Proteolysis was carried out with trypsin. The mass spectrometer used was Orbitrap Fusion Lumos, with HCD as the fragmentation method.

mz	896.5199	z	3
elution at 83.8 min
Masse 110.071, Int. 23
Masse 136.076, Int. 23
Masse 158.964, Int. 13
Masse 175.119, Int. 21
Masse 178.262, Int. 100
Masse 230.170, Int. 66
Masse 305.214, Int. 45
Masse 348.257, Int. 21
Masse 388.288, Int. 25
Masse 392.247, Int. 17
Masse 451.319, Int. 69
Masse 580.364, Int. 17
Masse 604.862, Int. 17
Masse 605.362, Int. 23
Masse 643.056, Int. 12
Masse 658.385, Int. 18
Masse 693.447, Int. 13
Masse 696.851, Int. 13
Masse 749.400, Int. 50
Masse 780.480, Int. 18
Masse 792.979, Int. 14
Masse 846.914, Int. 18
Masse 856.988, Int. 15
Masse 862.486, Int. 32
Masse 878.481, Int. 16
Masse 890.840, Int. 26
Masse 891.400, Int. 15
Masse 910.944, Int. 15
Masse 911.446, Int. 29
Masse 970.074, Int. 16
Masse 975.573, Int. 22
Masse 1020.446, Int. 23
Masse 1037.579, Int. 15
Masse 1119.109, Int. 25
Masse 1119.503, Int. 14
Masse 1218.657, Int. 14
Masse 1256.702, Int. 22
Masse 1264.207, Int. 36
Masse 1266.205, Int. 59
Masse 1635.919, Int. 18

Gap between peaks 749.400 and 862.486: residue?
Spacing 113.086 -> leucine or isoleucine (L/I), residue mass 113.084.

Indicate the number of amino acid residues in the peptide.
A total of 15 residues.

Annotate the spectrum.
y1 +K[TMTpro] 451.319
y2 +E 580.364
y3 +L 693.447
y4 +S 780.480
y6 +QE 1037.579
y9^2+ +NEK[TMTpro] 856.988
y11^2+ +LL 970.074
b1 +[TMTpro]-S 392.247
b4 +LED 749.400
b5 +L 862.486
b6 +L 975.573
b8 +NE 1218.657
b14^2+ 1119.109
precursor-NH3^3+ 890.840
intact tag 305.214

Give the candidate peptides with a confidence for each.
* [TMTpro]-SLEDLLNEK[TMTpro]QESLEK[TMTpro]	confident, 99%

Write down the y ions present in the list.
y1, y2, y3, y4, y6, y9 and y11.

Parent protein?
Microtubule-associated tumor suppressor 1 homolog (Mtus1, Q5HZI1), residues 1023 to 1037.

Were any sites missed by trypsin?
The chain stayed uncut after K9, which makes 1.

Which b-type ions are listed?
b1, b4, b5, b6, b8 and b14.